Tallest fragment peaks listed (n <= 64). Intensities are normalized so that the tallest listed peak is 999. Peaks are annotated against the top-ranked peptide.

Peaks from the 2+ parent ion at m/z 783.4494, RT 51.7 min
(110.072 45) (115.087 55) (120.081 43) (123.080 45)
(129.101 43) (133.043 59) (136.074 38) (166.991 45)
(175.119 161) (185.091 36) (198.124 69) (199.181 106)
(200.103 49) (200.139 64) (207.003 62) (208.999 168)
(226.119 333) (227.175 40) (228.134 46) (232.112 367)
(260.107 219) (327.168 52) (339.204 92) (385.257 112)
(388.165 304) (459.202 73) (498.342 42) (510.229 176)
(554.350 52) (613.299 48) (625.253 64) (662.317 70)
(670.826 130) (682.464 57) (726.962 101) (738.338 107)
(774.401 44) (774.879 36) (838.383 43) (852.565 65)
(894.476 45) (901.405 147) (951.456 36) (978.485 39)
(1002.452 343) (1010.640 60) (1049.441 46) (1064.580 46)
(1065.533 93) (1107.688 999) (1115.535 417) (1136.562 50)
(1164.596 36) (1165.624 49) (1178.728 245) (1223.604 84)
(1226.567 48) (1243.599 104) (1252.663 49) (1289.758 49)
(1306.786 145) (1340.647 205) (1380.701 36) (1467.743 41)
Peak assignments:
| m/z | ion |
|---|---|
| 133.043 | a1 |
| 175.119 | y1 |
| 199.181 | int. LL-CO |
| 200.103 | int. QA |
| 200.139 | int. VQ-CO |
| 226.119 | int. APG |
| 227.175 | int. LL |
| 228.134 | int. VQ |
| 232.112 | a2 |
| 260.107 | b2 |
| 327.168 | int. APGT |
| 385.257 | y3 |
| 388.165 | b3 |
| 459.202 | b4 |
| 498.342 | y4 |
| 554.350 | y11++ |
| 682.464 | y6 |
| 852.565 | y8 |
| 1010.640 | y10 |
| 1107.688 | y11 |
| 1164.596 | b12-NH3 |
| 1178.728 | y12 |
| 1289.758 | y13-NH3 |
| 1306.786 | y13 |
Matches:
* C[+57.0215]VQAPGTGLALLPLR | 99%
Formula: C69H120N20O19S; Calculated mass: 1564.8759 Da; Intensity explained: 52%; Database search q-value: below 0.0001; Stretches of unproven order: C1-V2, G6-T7, G8-L9, A10-L11, P13-L14

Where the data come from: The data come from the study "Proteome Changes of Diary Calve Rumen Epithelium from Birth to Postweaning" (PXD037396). Sample: Bos taurus. Peptides were produced with trypsin as the protease. The mass spectrometer used was Q Exactive HF, with HCD as the fragmentation method.